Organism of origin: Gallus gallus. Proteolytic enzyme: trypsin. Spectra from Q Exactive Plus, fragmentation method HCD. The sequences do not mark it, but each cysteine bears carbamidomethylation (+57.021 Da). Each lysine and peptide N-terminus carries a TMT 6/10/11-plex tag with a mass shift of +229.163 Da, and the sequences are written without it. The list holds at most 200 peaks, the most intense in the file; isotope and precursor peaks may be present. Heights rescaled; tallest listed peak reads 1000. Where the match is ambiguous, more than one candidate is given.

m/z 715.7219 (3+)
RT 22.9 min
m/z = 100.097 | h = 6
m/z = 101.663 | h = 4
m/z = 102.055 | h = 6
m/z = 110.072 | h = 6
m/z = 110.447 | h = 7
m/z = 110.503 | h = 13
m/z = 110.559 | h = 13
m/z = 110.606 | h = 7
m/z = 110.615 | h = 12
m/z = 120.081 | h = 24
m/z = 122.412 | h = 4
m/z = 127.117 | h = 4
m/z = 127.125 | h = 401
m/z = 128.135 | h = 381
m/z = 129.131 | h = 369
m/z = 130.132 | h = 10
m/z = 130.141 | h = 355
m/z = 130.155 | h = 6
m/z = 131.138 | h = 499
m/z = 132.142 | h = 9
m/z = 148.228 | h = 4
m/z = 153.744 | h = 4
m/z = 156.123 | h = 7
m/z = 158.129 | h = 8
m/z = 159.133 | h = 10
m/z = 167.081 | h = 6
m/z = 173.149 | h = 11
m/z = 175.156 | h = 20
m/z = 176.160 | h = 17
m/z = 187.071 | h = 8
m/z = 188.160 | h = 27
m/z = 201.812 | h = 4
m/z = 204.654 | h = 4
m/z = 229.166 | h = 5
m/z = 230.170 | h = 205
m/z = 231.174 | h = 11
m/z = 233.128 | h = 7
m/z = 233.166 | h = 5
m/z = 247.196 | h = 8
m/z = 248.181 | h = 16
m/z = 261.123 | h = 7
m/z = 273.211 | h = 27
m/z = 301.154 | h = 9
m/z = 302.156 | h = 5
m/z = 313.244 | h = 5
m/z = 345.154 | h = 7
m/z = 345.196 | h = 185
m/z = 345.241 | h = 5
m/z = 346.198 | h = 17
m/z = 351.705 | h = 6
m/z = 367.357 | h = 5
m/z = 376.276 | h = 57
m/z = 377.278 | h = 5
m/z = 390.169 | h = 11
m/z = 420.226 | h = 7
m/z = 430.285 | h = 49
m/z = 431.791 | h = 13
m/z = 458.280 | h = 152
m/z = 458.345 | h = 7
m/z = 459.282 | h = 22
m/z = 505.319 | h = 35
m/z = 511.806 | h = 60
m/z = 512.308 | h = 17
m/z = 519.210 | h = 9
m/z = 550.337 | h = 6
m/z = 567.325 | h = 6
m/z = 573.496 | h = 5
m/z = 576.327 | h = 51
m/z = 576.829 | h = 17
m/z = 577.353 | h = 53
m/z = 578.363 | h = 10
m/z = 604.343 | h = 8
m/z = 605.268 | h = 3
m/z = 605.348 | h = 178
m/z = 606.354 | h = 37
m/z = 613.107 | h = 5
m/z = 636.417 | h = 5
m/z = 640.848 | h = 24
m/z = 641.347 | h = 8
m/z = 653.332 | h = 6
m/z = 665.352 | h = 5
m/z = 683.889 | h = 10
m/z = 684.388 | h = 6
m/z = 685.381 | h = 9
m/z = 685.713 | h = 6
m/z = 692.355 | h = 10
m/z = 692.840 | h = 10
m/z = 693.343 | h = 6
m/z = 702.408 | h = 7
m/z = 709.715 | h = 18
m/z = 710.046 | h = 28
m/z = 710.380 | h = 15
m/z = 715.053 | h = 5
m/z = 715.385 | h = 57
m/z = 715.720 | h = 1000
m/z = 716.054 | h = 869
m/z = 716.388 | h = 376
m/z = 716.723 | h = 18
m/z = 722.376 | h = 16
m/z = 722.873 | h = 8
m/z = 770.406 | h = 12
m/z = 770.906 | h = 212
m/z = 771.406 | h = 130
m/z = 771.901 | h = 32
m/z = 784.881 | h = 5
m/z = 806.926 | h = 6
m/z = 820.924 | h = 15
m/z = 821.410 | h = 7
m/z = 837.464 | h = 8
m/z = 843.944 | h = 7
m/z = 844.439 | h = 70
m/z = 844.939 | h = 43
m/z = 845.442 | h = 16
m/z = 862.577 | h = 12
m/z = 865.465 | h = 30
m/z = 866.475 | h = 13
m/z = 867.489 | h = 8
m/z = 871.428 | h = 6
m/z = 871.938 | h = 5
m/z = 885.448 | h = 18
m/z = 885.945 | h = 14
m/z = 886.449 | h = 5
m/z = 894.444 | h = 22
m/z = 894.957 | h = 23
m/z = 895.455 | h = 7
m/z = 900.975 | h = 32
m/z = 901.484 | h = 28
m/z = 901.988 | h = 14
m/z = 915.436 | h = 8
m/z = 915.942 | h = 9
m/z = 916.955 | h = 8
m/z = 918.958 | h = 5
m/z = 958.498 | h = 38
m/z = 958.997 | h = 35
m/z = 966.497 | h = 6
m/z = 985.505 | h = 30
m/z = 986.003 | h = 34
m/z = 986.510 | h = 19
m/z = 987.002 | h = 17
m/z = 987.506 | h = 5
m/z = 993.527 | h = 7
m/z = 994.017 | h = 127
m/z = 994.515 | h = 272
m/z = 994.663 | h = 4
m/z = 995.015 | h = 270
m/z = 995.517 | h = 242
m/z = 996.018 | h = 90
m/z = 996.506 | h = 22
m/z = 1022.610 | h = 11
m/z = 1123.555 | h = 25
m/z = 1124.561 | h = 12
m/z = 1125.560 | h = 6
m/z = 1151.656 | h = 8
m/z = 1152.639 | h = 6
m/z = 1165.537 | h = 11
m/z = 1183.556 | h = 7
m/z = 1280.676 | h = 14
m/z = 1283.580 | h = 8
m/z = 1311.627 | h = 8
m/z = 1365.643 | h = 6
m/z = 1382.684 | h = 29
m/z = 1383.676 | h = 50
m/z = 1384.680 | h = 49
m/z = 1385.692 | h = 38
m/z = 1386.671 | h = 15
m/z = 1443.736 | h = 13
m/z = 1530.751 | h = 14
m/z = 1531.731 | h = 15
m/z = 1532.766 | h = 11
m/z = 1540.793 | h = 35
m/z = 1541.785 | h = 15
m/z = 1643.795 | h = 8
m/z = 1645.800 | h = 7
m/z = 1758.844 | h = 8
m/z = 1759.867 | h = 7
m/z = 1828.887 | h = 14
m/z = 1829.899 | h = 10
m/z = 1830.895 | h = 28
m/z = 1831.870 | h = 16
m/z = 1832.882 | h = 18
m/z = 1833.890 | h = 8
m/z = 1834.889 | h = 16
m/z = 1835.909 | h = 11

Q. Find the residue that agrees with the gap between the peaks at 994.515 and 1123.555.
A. A difference of 129.040 is observed; it matches glutamate (E), residue mass 129.043.

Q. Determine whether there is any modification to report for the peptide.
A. Negative.

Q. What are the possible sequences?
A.
  DLFPYEECKEK | 99%

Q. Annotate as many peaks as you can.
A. y1 376.28; y2 505.32; y3 862.58; y3^2 431.79; y4 1022.61; y4^2 511.81; y5 1151.66; y5^2 576.33; y6 1280.68; y6^2 640.85; y7 1443.74; y7^2 722.38; y8 1540.79; y8^2 770.91; y9^2 844.44; y10^2 900.98; b1 345.20; b2 458.28; b3 605.35; b4 702.41; b5 865.47; b6 994.52; b7 1123.56; b8 1283.58; b9^2 820.92; b10^2 885.45; y5-18^2 567.33; a2 430.29; a3 577.35; a5 837.46; precursor-18^3 709.72; precursor-17^3 710.05; precursor^3 715.72; PY-28 internal 233.13; PY internal 261.12; PYEE internal 519.21; E immonium 102.06; F immonium 120.08; intact tag 230.17; reporter 127.13; reporter 128.14; reporter 129.13; reporter 130.13; reporter 130.14; reporter 131.14; reporter isotope 132.14; intact tag isotope 231.17; b1 isotope 346.20; y1 isotope 377.28; b2 isotope 459.28; y4^2 isotope 512.31; y5^2 isotope 576.83; b3 isotope 606.35; y6^2 isotope 641.35; precursor-17^3 isotope 710.38; precursor^3 isotope 716.05; precursor^3 2nd isotope 716.39; precursor^3 3rd isotope 716.72; y7^2 isotope 722.87; y8^2 isotope 771.41; y8^2 2nd isotope 771.90; y9^2 isotope 844.94; y9^2 2nd isotope 845.44; b5 isotope 866.48; b10^2 isotope 885.95; b10^2 2nd isotope 886.45; y10^2 isotope 901.48; y10^2 2nd isotope 901.99; b6 isotope 995.52; b7 isotope 1124.56; b7 2nd isotope 1125.56; y8 isotope 1541.79

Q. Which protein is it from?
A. Heparin binding growth factor (HDGF, A0A8V1AE27), residues 170 to 180.